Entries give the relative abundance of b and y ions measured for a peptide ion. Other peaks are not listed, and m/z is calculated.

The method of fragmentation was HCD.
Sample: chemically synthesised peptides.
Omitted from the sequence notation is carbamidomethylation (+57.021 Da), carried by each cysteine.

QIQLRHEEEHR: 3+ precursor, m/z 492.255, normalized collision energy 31
{992.466, 36} (y7+), {650.823, 1} (b10++), {617.308, 29} (y9++), {570.263, 1} (y4+), {496.736, 6} (y7++),
{483.293, 23} (b4+), {441.220, 2} (y3+), {370.208, 7} (b3+), {320.200, 1} (b5++), {312.178, 3} (y2+),
{242.150, 100} (b2+), {175.119, 3} (y1+)

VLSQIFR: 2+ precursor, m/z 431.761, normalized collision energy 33
{763.446, 25} (y6+), {650.362, 100} (y5+), {563.330, 11} (y4+), {435.271, 9} (y3+), {322.187, 8} (y2+),
{213.160, 9} (b2+), {175.119, 24} (y1+)

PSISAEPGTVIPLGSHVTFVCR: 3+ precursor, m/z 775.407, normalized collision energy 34
{1739.926, 3} (y16+), {1642.880, 1} (b17+), {1642.873, 1} (y15+), {1585.852, 1} (y14+), {1484.804, 3} (y13+),
{1385.736, 11} (y12+), {1272.652, 100} (y11+), {1262.699, 2} (b13+), {1175.599, 7} (y10+), {1062.515, 14} (y9+),
{1052.562, 2} (b11+), {1014.023, 2} (y19++), {1005.493, 5} (y8+), {939.478, 4} (b10+), {918.461, 5} (y7+),
{870.467, 11} (y16++), {840.410, 2} (b9+), {821.944, 1} (b17++), {821.940, 1} (y15++), {781.403, 7} (y6+),
{742.906, 1} (y13++), {739.362, 1} (b8+), {693.372, 5} (y12++), {682.341, 13} (b7+), {682.334, 13} (y5+),
{636.830, 22} (y11++), {588.303, 2} (y10++), {585.288, 10} (b6+), {581.286, 2} (y4+), {531.761, 2} (y9++),
{503.250, 1} (y8++), {459.734, 2} (y7++), {456.245, 3} (b5+), {434.218, 1} (y3+), {385.208, 6} (b4+),
{335.150, 2} (y2+), {298.176, 8} (b3+), {185.092, 17} (b2+), {175.119, 9} (y1+)

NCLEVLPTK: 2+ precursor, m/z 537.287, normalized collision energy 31
{959.523, 2} (y8+), {826.413, 1} (b7+), {799.492, 33} (y7+), {729.360, 1} (b6+), {686.408, 42} (y6+),
{616.276, 4} (b5+), {557.366, 22} (y5+), {517.208, 5} (b4+), {480.265, 6} (y8++), {458.297, 34} (y4+),
{400.250, 2} (y7++), {388.165, 15} (b3+), {345.213, 100} (y3+), {275.081, 43} (b2+), {248.160, 9} (y2+),
{147.113, 25} (y1+)

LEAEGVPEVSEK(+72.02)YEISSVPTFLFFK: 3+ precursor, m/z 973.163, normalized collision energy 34
{1414.762, 10} (y12+), {1402.699, 9} (y24++), {1285.719, 12} (y11+), {1172.635, 41} (y10+), {1085.603, 22} (y9+),
{998.571, 18} (y8+), {924.467, 7} (b9+), {899.503, 100} (y7+), {701.402, 19} (y5+), {599.304, 29} (b6+),
{554.334, 15} (y4+), {443.214, 5} (b4+), {441.250, 25} (y3+), {314.171, 18} (b3+), {294.181, 16} (y2+),
{243.134, 28} (b2+), {147.113, 18} (y1+)

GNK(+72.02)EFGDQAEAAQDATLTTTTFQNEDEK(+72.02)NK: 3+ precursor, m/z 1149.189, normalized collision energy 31
{1818.814, 1} (b17+), {1740.829, 2} (y14+), {1705.730, 1} (b16+), {1627.745, 3} (y13+), {1537.689, 1} (y27++),
{1533.645, 1} (b14+), {1526.697, 1} (y12+), {1425.649, 1} (y11+), {1418.618, 1} (b13+), {1324.602, 5} (y10+),
{1290.560, 3} (b12+), {1223.554, 6} (y9+), {1219.523, 2} (b11+), {1185.540, 1} (b22++), {1149.540, 100} (y20++),
{1078.503, 3} (y18++), {1076.485, 13} (y8+), {1019.443, 1} (b9+), {1014.474, 1} (y17++), {948.427, 14} (y7+),
{948.406, 14} (b8+), {834.384, 1} (y6+), {820.347, 1} (b7+), {713.328, 1} (y11++), {705.341, 5} (y5+),
{648.299, 2} (b5+), {610.265, 1} (b11++), {590.314, 5} (y4+), {574.746, 1} (b10++), {501.230, 4} (b4+),
{461.272, 6} (y3+), {372.188, 7} (b3+), {261.156, 7} (y2+), {147.113, 2} (y1+)